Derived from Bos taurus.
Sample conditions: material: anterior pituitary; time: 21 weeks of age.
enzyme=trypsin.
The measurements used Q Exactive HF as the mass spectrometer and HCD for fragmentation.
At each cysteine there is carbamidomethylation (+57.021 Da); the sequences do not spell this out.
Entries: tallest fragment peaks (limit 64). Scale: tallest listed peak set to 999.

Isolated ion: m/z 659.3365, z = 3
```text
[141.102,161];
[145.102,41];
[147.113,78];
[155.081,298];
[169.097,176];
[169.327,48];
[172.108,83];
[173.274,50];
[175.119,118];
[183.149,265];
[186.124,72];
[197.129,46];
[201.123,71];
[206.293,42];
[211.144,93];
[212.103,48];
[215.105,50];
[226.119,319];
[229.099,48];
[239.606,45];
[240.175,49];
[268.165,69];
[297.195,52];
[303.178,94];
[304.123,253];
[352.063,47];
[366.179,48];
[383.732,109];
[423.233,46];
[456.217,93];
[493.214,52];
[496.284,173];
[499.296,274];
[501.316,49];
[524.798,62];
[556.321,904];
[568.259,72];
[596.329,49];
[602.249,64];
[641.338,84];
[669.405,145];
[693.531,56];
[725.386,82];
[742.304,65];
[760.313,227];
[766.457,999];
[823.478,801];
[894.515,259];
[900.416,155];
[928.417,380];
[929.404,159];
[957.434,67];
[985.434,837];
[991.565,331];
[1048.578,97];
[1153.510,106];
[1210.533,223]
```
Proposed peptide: SGDRGETGPAGPAGPIGPVGAR
Match probability: 0.99
Mods: none
Matched intensity: 82%
Backbone bonds with an ion: 12 of 21
Neutral mass: 1974.988 Da
Annotation: PA-28 internal 141.102, GP internal 155.081, PA internal 169.097, y1 175.119, PI-28 internal 183.149, PV internal 197.129, PI internal 211.144, GPA internal 226.119, GPI internal 268.165, y3 303.178, y8(2+) 383.732, b11(2+) 493.214, y11(2+) 496.284, y5 499.296, y12(2+) 524.798, y6 556.321, b13-18(2+) 568.259, b6 602.249, y7 669.405, b8-18 742.304, b8 760.313, y8 766.457, y9 823.478, y10 894.515, a10 900.416, b10 928.417, a11 957.434, b11 985.434, y11 991.565, y12 1048.578, b13 1153.510, b14 1210.533